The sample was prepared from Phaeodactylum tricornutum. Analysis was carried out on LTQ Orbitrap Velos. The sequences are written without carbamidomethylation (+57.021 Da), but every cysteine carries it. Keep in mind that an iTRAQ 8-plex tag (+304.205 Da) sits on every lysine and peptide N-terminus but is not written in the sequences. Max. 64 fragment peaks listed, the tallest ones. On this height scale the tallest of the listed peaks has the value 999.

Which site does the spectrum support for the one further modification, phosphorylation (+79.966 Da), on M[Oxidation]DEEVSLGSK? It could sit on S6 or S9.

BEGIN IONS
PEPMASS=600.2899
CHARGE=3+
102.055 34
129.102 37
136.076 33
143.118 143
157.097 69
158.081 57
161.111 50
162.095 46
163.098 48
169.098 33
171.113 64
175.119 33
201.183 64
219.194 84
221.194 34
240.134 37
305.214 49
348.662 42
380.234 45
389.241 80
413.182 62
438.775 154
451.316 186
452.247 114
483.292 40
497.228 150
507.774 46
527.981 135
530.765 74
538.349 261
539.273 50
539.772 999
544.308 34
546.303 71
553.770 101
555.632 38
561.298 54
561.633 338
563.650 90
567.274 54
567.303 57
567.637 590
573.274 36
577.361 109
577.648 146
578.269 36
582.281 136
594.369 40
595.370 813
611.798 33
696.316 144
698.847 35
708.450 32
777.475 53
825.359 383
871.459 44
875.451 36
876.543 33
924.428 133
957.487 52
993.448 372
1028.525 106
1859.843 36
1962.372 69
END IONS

Site assignment: S6 (M[Oxidation]DEEVS[Phospho]LGSK). The evidence from y2 at 538.349, y3 at 595.370 and y4 at 708.450 fits S6 and not S9.

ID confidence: 90%
Interpreted peaks: immonium E = 102.055; int. LG-CO = 143.118; int. LG = 171.113; tag ion = 305.214; y5-H3PO4^2 = 389.241; y6-H3PO4^2 = 438.775; y1 = 451.316; b1 = 452.247; y2 = 538.349; a2 = 539.273; b2 = 567.274; parent-H3PO4^3 = 567.637; y3-H2O = 577.361; y3 = 595.370; b3 = 696.316; y4 = 708.450; y5-H3PO4 = 777.475; b4 = 825.359; y5 = 875.451; y6-H3PO4 = 876.543; b5 = 924.428; y6-NH3 = 957.487; b6-H3PO4 = 993.448